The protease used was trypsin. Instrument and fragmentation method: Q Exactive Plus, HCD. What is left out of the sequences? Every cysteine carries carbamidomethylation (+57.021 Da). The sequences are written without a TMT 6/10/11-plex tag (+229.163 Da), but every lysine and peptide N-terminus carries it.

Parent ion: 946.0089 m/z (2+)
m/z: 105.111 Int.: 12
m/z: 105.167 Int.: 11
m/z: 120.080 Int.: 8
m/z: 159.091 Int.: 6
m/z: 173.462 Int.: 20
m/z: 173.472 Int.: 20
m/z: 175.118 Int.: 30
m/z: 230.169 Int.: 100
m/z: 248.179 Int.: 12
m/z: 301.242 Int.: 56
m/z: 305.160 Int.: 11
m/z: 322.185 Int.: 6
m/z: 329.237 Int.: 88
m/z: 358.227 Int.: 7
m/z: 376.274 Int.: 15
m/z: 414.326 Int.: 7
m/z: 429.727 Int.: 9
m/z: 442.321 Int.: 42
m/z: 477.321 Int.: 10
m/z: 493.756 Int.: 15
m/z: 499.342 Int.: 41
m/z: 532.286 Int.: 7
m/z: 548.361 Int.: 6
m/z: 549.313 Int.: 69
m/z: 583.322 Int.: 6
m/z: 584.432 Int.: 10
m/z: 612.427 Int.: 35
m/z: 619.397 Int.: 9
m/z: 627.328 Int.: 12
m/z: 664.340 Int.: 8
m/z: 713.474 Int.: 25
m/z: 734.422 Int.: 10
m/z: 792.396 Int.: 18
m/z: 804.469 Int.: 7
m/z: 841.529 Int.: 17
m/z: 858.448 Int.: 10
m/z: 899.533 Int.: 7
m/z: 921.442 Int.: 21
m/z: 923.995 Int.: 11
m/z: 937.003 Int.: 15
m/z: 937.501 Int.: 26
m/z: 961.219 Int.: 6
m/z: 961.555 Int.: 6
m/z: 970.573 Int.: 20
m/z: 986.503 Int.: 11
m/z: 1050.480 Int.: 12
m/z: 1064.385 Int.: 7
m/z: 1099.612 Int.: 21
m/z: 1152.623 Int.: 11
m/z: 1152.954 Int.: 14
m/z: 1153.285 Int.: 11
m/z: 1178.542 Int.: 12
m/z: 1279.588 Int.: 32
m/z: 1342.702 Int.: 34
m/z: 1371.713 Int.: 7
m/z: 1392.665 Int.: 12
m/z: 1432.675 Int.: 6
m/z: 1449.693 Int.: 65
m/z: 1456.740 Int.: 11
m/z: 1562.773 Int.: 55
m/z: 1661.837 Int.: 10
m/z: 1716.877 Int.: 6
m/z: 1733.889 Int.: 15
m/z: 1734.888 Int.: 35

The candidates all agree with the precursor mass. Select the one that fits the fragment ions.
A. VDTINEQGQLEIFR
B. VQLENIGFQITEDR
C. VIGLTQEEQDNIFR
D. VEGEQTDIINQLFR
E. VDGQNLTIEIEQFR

C

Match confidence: almost certain, 99%
Peaks accounted for: 120.08 F immonium; 175.12 y1; 230.17 whole tag; 301.24 a1; 305.16 y2-NH3; 322.19 y2; 329.24 b1; 414.33 a2; 442.32 b2; 499.34 b3; 532.29 y4-NH3; 549.31 y4; 584.43 a4; 612.43 b4; 664.34 y5; 713.47 b5; 792.40 y6; 841.53 b6; 921.44 y7; 937.00 precursor-H2O++; 937.50 precursor-NH3++; 970.57 b7; 1050.48 y8; 1099.61 b8; 1178.54 y9; 1279.59 y10; 1342.70 b10; 1392.67 y11; 1432.68 y12-NH3; 1449.69 y12; 1456.74 b11; 1562.77 y13